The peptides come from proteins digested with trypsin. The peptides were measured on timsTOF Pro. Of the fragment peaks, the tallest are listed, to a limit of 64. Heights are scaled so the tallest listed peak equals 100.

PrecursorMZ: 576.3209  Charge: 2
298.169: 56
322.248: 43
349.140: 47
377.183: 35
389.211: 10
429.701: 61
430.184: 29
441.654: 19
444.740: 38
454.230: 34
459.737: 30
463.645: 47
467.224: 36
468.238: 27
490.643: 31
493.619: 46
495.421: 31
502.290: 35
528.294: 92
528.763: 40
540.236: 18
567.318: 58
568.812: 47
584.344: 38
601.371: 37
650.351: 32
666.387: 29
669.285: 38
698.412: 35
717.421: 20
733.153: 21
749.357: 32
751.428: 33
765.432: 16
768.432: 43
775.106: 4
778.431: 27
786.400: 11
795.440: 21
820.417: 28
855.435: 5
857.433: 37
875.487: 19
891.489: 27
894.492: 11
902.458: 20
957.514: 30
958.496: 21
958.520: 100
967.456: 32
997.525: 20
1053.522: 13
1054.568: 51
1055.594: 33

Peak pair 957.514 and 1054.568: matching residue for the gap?
Taking the difference yields 97.054, in agreement with proline (P), residue mass 97.053.

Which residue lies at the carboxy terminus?
K (lysine).

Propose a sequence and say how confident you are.
#1 PPATSPVLQGGK (0.99)

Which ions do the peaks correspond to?
y4 at 389.21; b5 at 454.23; y5 at 502.29; prec-H2O 2+ at 567.32; y6-NH3 at 584.34; y6 at 601.37; b7 at 650.35; y7 at 698.41; y8-NH3 at 768.43; b9 at 891.49; y10 at 957.51; y11 at 1054.57

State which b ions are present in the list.
b5, b7 and b9.

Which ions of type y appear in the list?
y4, y5, y6, y7, y10 and y11.

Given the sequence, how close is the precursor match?
Compared with the calculated m/z (576.3246), the error amounts to -6.4 ppm.

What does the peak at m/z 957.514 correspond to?
The signal at m/z 957.514 is annotated y10: the last 10 residues (ATSPVLQGGK), charge 1+.